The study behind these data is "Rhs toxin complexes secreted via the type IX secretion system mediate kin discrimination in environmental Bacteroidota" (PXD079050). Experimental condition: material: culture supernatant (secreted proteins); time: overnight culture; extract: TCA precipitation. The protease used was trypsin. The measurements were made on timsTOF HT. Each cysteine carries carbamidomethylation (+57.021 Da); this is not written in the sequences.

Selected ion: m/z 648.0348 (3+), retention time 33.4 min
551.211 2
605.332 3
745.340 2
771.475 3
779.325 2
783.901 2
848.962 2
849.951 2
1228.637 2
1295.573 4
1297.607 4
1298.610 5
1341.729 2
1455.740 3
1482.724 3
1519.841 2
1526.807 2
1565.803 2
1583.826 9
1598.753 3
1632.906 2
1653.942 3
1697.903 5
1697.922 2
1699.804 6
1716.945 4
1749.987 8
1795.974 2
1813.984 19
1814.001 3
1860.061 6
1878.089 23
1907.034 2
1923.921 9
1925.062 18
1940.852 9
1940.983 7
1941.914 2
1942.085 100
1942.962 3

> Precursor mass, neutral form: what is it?
Result 1941.083 Da; calc: (m/z − 1.00728) × 3.

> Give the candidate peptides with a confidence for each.
#1 KPGM[Oxidation]TREELIGINAGIVK: almost certain, 99%

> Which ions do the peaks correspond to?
[(605.332, "y17^3"), (771.475, "y8"), (783.901, "b15-NH3^2"), (848.962, "b16^2"), (1228.637, "b11"), (1341.729, "b12"), (1526.807, "b14"), (1565.803, "b15-H2O"), (1583.826, "b15"), (1632.906, "b16-CH4SO"), (1716.945, "y16"), (1749.987, "y17-CH4SO"), (1795.974, "b17"), (1813.984, "y17"), (1942.085, "parent")]